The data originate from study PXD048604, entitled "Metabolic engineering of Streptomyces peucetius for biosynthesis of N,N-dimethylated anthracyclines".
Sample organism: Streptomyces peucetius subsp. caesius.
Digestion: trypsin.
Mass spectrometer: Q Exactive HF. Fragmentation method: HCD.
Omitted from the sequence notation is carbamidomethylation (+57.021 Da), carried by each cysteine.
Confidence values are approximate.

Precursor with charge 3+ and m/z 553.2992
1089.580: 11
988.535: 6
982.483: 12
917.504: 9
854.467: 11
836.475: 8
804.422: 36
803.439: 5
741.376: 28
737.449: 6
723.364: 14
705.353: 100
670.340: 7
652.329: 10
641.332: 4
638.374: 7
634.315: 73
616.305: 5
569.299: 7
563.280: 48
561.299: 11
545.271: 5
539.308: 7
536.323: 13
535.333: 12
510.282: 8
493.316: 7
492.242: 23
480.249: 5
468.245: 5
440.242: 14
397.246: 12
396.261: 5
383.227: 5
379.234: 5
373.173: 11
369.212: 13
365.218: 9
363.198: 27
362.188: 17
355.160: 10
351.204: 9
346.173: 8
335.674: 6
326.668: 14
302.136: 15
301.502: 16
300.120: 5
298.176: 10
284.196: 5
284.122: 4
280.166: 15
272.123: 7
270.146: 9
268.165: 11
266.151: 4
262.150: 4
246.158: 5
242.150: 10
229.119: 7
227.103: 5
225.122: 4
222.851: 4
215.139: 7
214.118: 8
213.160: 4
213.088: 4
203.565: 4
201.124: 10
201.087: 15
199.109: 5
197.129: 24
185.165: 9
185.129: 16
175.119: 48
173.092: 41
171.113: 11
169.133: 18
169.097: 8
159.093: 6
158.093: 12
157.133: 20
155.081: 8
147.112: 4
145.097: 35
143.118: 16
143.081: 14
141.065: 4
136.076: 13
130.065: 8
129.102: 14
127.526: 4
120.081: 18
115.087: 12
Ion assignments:
115.09  AA-CO internal
143.08  AA internal
143.12  VA-CO internal
145.10  a2+
155.08  b2-H2O+
157.13  AL-CO internal
158.09  y1-NH3+
169.10  AP internal
169.13  PV-CO internal
171.11  VA internal
173.09  b2+
175.12  y1+
185.13  AL internal
185.17  LV-CO internal
197.13  PV internal
201.09  AE internal
201.12  VT internal
213.16  LV internal
214.12  AAA internal
242.15  VAA internal
262.15  y2+
268.17  APV internal
272.12  AEA internal
280.17  PVT-H2O internal
284.12  b3-H2O+
284.20  ALV internal
298.18  PVT internal
302.14  b3+
346.17  y3-NH3+
355.16  b4-H2O+
363.20  y3+
369.21  APVT internal
373.17  b4+
492.24  y4+
545.27  y5-H2O+
563.28  y5+
569.30  b6+
616.31  y6-H2O+
634.32  y6+
652.33  b7-H2O+
670.34  b7+
705.35  y7+
723.36  b8-H2O+
741.38  b8+
804.42  y8+
854.47  b9+
917.50  y9+
988.54  y10+
1089.58  y11+
Hits:
- TAEAPVTALVAAAETSR, confident, 99%
PTMs: none; Formula: C70H120N20O26; Intensity explained: 71%; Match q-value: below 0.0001; Measured neutral mass: 1656.876 Da; Stretches of unproven order: T1-A2, P5-V6